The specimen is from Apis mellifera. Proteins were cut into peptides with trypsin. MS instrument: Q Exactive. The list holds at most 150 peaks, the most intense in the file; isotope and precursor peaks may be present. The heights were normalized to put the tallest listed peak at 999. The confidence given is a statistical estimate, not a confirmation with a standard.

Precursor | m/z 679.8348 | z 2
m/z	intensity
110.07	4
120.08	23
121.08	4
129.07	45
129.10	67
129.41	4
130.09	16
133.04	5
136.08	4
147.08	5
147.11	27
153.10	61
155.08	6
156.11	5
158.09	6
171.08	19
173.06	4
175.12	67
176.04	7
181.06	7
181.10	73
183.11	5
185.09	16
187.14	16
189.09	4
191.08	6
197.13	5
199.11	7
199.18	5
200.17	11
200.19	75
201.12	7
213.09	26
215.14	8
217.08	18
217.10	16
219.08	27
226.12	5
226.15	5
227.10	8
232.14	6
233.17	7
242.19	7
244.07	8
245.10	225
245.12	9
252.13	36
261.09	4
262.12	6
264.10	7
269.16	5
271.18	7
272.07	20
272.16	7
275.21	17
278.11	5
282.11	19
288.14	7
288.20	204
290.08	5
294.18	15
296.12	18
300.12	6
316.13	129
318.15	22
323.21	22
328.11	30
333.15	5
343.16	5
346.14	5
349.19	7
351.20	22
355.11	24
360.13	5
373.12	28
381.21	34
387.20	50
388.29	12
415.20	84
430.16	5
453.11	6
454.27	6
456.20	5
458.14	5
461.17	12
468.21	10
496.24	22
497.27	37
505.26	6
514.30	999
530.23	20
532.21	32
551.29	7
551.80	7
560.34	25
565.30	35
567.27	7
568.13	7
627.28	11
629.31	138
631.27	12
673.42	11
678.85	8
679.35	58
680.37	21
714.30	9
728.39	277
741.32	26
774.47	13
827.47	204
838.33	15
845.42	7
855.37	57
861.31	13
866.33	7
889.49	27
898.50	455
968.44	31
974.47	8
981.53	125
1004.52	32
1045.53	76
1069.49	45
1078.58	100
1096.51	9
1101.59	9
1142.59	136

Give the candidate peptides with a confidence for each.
{"TDPM[+15.9949]AVVDPELR": 0.99}

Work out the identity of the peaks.
158.09 [y1-NH3] | 175.12 [y1] | 185.09 [internal DP-CO] | 189.09 [a2] | 191.08 [internal M[+15.9949]A-CO] | 199.11 [internal PE-CO] | 213.09 [internal DP] | 217.08 [b2] | 217.10 [internal PM[+15.9949]-CO] | 219.08 [internal M[+15.9949]A] | 227.10 [internal PE] | 245.10 [internal PM[+15.9949]] | 271.18 [y2-NH3] | 288.20 [y2] | 296.12 [b3-H2O] | 316.13 [internal PM[+15.9949]A] | 318.15 [internal M[+15.9949]AV] | 415.20 [internal PM[+15.9949]AV] | 461.17 [b4] | 468.21 [b5-CH4SO] | 497.27 [y4-NH3] | 514.30 [y4] | 532.21 [b5] | 631.27 [b6] | 728.39 [y6] | 827.47 [y7] | 898.50 [y8] | 981.53 [y9-CH4SO] | 1045.53 [y9] | 1142.59 [y10]
Another precursor seems to contribute: EC[+57.0215]TLNNMDSFK, charge 2, m/z 679.79; its peaks: 147.11 [y1] | 290.08 [b2] | 294.18 [y2] | 381.21 [y3] | 496.24 [y4] | 627.28 [y5] | 741.32 [y6] | 855.37 [y7] | 1069.49 [y9]